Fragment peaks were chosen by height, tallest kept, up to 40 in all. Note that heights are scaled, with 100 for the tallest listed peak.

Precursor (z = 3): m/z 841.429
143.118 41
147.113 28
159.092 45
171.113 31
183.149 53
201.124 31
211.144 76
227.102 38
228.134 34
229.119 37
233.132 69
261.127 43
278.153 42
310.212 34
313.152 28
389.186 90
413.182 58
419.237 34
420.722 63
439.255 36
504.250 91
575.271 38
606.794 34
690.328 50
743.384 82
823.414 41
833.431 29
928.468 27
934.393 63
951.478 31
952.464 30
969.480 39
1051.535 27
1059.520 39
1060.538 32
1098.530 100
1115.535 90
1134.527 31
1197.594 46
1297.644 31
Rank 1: M(+15.99)LQWKPWEPLVEEPPANQWK
How sure: very likely
Matched intensity: 66% | Bond coverage: 11 of 19 | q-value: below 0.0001 | Protein: NADH dehydrogenase [ubiquinone] 1 alpha subcomplex subunit 5 (Ndufa5, Q63362) | Location: 94-113 | Protein's organism: Rattus norvegicus | Measured neutral mass: 2521.265 Da | Order not shown by the fragments: M1-L2, K5-E8, P15-W19
Peak labels: 147.113 -> y1, 159.092 -> immonium W, 183.149 -> internal PL-CO, 201.124 -> internal VE-CO, 211.144 -> internal PL, 227.102 -> internal EP, 229.119 -> internal VE, 233.132 -> a2, 261.127 -> b2, 310.212 -> internal PLV, 389.186 -> b3, 413.182 -> internal PWE, 420.722 -> y7++, 439.255 -> internal EPLV, 575.271 -> b4, 606.794 -> b9++, 743.384 -> y6, 823.414 -> y7-NH3, 951.478 -> y8-H2O, 969.480 -> y8, 1051.535 -> b8-CH4SO, 1098.530 -> y9, 1115.535 -> b8, 1197.594 -> y10

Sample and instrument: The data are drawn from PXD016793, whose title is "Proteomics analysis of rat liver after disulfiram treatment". The sample was taken from Rattus norvegicus. Experimental condition: strain: Sprague-Dawley; material: liver; treatment: none (standard diet alone); dose: 0 mg/kg body weight; medium: standard diet; time: 12 weeks. Peptides were produced with trypsin as the protease. Spectra from Q Exactive, fragmentation method HCD.